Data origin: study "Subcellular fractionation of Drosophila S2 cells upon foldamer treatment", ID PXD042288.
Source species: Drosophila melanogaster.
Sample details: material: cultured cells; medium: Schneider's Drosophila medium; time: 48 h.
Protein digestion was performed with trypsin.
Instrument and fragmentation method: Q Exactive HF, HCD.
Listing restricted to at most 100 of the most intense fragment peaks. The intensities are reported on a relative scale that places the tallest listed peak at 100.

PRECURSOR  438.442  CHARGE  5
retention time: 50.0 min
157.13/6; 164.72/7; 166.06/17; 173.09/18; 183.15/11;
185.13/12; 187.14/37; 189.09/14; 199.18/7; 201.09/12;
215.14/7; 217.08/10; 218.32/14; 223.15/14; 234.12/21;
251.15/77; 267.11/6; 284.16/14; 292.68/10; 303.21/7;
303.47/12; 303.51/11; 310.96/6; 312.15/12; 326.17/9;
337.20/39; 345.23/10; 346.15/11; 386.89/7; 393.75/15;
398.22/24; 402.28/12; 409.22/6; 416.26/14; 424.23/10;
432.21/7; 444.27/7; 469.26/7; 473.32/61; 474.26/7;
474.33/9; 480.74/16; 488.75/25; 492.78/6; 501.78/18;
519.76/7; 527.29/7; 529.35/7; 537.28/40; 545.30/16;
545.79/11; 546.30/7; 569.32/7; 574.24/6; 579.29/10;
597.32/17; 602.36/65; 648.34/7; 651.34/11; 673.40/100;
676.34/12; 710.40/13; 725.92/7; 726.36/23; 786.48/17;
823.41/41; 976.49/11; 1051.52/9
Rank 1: LHFAQLHEPIDTLAEAVRK (prob. 0.99)
PTMs: none
Chemical formula: C99H158N28O28
Theoretical neutral mass: 2187.1800 Da
Neutral mass: 2187.174 Da
Order not fixed by the main ion series: L1-H2, R18-K19
Peaks accounted for:
mz,ion
157.13,int(LA-CO)
173.09,int(AE-CO)
185.13,int(LA)
187.14,int(TL-CO)
189.09,int(DT-CO)
201.09,int(AE)
215.14,int(TL)
217.08,int(DT)
223.15,a2+
251.15,b2+
267.11,int(HE)
292.68,y5-H2O++
303.21,y2+
326.17,b8+++
337.20,y6++
393.75,y7++
398.22,b3+
402.28,y3+
424.23,b7++
444.27,y8++
469.26,b4+
473.32,y4+
488.75,b8++
492.78,y9-H2O++
501.78,y9++
537.28,b9++
569.32,a5+
597.32,b5+
602.36,y5+
651.34,b11++
673.40,y6+
710.40,b6+
786.48,y7+
976.49,b8+